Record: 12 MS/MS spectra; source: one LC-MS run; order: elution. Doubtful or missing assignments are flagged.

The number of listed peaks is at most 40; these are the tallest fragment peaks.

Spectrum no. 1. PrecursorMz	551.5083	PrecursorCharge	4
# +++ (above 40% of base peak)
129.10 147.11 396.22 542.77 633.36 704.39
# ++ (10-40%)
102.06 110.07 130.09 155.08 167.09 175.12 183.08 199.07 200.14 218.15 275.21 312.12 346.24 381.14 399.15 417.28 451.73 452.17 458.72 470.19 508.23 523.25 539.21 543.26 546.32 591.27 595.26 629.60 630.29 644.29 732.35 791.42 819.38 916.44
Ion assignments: none made
Top candidate: none found

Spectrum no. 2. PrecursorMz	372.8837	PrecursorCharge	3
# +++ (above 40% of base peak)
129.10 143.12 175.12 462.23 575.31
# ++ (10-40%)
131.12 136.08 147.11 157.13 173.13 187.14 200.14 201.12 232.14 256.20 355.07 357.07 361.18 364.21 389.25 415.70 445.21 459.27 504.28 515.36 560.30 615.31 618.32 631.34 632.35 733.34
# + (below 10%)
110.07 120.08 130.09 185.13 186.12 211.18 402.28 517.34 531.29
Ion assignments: 175.12 [y1] | 200.14 [b2] | 517.34 [y4]
Top candidate: KAD(+57.02)IDLTKR (outside chance); alternatively KADID(+57.02)LTKR (outside chance)
Same sequence; the site is what is uncertain.

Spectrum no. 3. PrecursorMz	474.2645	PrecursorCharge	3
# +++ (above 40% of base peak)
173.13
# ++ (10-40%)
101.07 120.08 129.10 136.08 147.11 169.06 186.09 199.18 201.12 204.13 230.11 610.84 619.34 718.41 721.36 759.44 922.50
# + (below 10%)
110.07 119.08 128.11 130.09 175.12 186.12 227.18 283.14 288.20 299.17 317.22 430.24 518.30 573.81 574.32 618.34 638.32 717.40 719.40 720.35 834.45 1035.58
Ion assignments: 101.07 [Imm-Q] | 129.10 [y1-H2O] | 130.09 [y1-NH3] | 136.08 [Imm-Y] | 147.11 [y1] | 173.13 [a2] | 186.09 [internal-GQ] | 186.12 [y2-H2O] | 201.12 [b2] | 204.13 [y2] | 299.17 [internal-GQL] | 317.22 [y3] | 518.30 [y8 2+] | 573.81 [y9-NH3 2+] | 574.32 [y5] | 610.84 [y10 2+] | 759.44 [y6] | 922.50 [y7] | 1035.58 [y8]
Top candidate: TVGQLYK(+57.02)EQLGK (favoured)

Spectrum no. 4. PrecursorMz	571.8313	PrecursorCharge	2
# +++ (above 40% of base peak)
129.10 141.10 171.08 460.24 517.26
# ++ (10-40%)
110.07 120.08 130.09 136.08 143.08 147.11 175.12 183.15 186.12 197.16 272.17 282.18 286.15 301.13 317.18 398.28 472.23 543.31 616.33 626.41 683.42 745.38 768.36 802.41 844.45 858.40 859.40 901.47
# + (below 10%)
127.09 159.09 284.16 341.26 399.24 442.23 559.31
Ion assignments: 129.10 [y1-H2O] | 130.09 [y1-NH3] | 147.11 [y1] | 159.09 [Imm-W] | 282.18 [b2-NH3] | 284.16 [internal-VPS] | 398.28 [b3] | 399.24 [internal-LVW] | 442.23 [y4-H2O] | 460.24 [y4] | 559.31 [y5] | 683.42 [b5] | 745.38 [y6] | 844.45 [y7]
Top candidate: K(+57.02)LVWVPSEK (uncertain); alternatively (+57.02)-KLVWVPSEK (outside chance)
Same sequence; the site is what is uncertain.

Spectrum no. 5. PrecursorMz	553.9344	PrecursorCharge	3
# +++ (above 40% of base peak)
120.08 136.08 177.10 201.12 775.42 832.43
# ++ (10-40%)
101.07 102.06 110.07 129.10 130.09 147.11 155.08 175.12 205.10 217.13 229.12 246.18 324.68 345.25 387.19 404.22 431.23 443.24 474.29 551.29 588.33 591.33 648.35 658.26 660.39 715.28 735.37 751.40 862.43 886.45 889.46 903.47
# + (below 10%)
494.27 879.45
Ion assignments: none made
Top candidate: unassigned

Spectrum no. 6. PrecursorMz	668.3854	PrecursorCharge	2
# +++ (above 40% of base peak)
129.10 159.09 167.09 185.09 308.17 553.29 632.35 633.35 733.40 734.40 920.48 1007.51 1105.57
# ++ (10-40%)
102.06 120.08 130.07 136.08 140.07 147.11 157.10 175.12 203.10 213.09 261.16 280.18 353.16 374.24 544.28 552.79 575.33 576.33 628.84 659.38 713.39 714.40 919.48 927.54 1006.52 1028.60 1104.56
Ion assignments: 102.06 [Imm-E] | 129.10 [y1-H2O] | 147.11 [y1] | 167.09 [a1] | 261.16 [y3] | 280.18 [a2] | 308.17 [b2] | 374.24 [y4] | 659.38 [parent-H2O 2+] | 1028.60 [y10]
Top candidate: H(+57.02)LTPITLELGGK (outside chance)

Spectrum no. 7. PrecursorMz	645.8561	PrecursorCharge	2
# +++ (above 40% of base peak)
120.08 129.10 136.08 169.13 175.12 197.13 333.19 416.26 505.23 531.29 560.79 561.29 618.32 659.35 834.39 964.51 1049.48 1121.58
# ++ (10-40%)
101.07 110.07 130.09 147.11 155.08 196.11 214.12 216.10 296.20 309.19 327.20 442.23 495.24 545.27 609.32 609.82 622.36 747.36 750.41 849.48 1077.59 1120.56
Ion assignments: 101.07 [Imm-Q] | 120.08 [Imm-F] | 129.10 [y1-H2O] | 130.09 [y1-NH3] | 147.11 [y1] | 196.11 [b2-H2O] | 214.12 [b2] | 309.19 [b3-H2O] | 327.20 [b3] | 442.23 [b4] | 622.36 [y6] | 750.41 [y7] | 849.48 [y8] | 964.51 [y9] | 1077.59 [y10]
Top candidate: (+27.99)-GKLDVQFSGLAK (favoured); alternatively GK(+27.99)LDVQFSGLAK (outside chance)
Same sequence; the site is what is uncertain.

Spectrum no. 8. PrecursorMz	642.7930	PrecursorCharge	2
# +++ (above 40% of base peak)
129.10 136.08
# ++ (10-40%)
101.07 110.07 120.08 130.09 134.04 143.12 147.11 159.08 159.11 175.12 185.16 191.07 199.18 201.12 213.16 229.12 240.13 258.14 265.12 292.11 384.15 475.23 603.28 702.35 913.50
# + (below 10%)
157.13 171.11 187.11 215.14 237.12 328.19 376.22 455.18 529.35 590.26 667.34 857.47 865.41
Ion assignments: 134.04 [y1] | 136.08 [Imm-Y] | 185.16 [a2] | 191.07 [y2] | 213.16 [b2] | 292.11 [y3] | 376.22 [b3] | 384.15 [internal-YGY] | 455.18 [y4] | 667.34 [b6]
Top candidate: VLYAYGYYTGD (secure)

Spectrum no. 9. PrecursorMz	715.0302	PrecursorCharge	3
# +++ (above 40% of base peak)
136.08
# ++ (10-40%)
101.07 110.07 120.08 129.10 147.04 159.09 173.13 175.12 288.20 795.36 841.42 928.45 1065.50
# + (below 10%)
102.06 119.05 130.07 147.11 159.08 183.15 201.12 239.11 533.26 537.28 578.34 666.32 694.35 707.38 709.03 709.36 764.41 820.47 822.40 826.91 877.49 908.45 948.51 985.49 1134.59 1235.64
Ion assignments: 101.07 [Imm-Q] | 102.06 [Imm-E] | 110.07 [Imm-H] | 120.08 [Imm-F] | 175.12 [y1] | 239.11 [b2] | 537.28 [b5] | 578.34 [y4] | 666.32 [b6] | 709.03 [parent-H2O 3+] | 709.36 [parent-NH3 3+] | 764.41 [y5] | 795.36 [b7] | 877.49 [y6] | 908.45 [b8] | 1134.59 [y8] | 1235.64 [y9]
Top candidate: HTQAVEELTEQLE(+57.02)QFKR (uncertain); alternatively HTQAVEELTE(+57.02)QLEQFKR (outside chance)
Same sequence; the site is what is uncertain.

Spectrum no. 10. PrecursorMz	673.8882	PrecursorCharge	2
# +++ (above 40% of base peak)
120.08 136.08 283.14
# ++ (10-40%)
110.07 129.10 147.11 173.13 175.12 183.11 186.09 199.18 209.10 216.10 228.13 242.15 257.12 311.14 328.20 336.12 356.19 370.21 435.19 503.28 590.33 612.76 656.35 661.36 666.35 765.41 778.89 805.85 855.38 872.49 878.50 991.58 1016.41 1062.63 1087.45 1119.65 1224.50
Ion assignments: 129.10 [y1-H2O] | 136.08 [Imm-Y] | 147.11 [y1] | 228.13 [b3] | 242.15 [internal-GAL] | 328.20 [a5] | 356.19 [b5] | 435.19 [internal-VYD(+57.02)] | 503.28 [y4] | 666.35 [y5] | 765.41 [y6] | 878.50 [y7] | 991.58 [y8] | 1062.63 [y9] | 1119.65 [y10]
Top candidate: GAVGALLVYD(+57.02)IAK (favoured)

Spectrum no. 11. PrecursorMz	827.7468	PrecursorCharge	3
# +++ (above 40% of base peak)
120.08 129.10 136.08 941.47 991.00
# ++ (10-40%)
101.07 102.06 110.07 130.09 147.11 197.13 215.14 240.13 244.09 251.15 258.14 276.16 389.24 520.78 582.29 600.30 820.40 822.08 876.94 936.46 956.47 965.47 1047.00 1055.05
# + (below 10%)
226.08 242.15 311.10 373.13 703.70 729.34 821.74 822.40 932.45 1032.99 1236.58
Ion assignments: 101.07 [Imm-Q] | 102.06 [a1] | 120.08 [Imm-F] | 129.10 [y1-H2O] | 130.09 [y1-NH3] | 136.08 [Imm-Y] | 147.11 [y1] | 226.08 [b2-H2O] | 242.15 [internal-LQ] | 244.09 [b2] | 258.14 [y2-H2O] | 276.16 [y2] | 373.13 [b3] | 389.24 [y3] | 520.78 [y8 2+] | 582.29 [b5-H2O] | 600.30 [b5] | 703.70 [y17 3+] | 729.34 [b6] | 820.40 [y13 2+] | 821.74 [parent-H2O 3+] | 822.08 [parent-NH3 3+] | 876.94 [y14 2+] | 932.45 [y15-H2O 2+] | 941.47 [y15 2+] | 956.47 [b16-H2O 2+] | 965.47 [b16 2+] | 991.00 [y16 2+] | 1047.00 [b17 2+] | 1055.05 [y17 2+]
Top candidate: (+27.99)-TNEKVELQELNDRFANYIEK (probable)

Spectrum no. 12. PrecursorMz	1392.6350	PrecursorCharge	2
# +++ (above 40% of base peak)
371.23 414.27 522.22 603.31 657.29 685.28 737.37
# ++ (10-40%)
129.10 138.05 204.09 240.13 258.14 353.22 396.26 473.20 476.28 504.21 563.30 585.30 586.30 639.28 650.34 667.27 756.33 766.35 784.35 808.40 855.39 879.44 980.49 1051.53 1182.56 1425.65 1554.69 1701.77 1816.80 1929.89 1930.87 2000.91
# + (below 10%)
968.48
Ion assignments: 129.10 [y1-H2O] | 240.13 [b2-H2O] | 258.14 [b2] | 353.22 [b3-H2O] | 371.23 [b3] | 476.28 [y4] | 504.21 [b4-H2O] | 522.22 [b4] | 563.30 [y5] | 650.34 [y6] | 657.29 [a5] | 667.27 [b5-H2O] | 685.28 [b5] | 737.37 [y7] | 766.35 [b6-H2O] | 784.35 [b6] | 808.40 [y8] | 855.39 [b7] | 879.44 [y9] | 968.48 [b8] | 980.49 [y10] | 1051.53 [y11] | 1182.56 [y12] | 1425.65 [y14] | 1554.69 [y15] | 1701.77 [y16] | 1816.80 [y17] | 2000.91 [y19]
Top candidate: EKLC(+47.98)YVALDFENEMATAASSSSLEK (probable)

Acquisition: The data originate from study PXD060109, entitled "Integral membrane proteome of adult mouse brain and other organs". Sample: Mus musculus. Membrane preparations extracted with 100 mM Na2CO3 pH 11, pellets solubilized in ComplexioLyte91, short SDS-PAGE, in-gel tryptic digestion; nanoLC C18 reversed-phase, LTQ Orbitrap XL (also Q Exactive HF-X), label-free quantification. Sample conditions: genotype: wild type; material: bladder; extract: integral membrane fraction (carbonate-extracted); time: adult. Cleavage enzyme: trypsin.